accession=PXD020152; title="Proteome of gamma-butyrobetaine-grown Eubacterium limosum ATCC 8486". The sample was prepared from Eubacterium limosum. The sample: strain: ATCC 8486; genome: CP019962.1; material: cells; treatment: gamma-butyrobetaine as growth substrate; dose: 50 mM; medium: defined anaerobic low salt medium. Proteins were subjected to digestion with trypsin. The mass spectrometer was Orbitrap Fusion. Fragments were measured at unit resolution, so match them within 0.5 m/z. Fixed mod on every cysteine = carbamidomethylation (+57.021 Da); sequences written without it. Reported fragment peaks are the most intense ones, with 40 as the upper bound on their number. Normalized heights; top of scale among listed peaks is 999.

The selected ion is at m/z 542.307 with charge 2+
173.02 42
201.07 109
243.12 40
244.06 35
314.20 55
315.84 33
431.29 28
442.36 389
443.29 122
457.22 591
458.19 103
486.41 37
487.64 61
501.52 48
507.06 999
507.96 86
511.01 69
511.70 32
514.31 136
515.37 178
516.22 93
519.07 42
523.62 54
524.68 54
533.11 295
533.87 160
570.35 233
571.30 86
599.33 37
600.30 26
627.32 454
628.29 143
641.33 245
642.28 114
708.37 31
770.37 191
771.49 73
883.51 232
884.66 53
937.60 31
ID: AELEALPNVK [secure]
PTMs: none; Calculated monoisotopic mass: 1082.5972 Da; Cleavages seen: 7 of 9; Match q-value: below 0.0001; Precursor neutral mass: 1082.599 Da; Residues the ladder does not order: P7-V9
Peak assignments: y4 = 457.22 | y5 = 570.35 | y6 = 641.33 | y7 = 770.37 | y8 = 883.51 | y8^2 = 442.36 | y9^2 = 507.06 | b2 = 201.07 | b3 = 314.20 | b5 = 514.31 | b6 = 627.32 | b9 = 937.60 | a2 = 173.02 | a6 = 599.33 | parent-18^2 = 533.11 | y4 iso1 = 458.19 | y5 iso1 = 571.30 | b6 iso1 = 628.29 | y6 iso1 = 642.28 | y7 iso1 = 771.49 | y8 iso1 = 884.66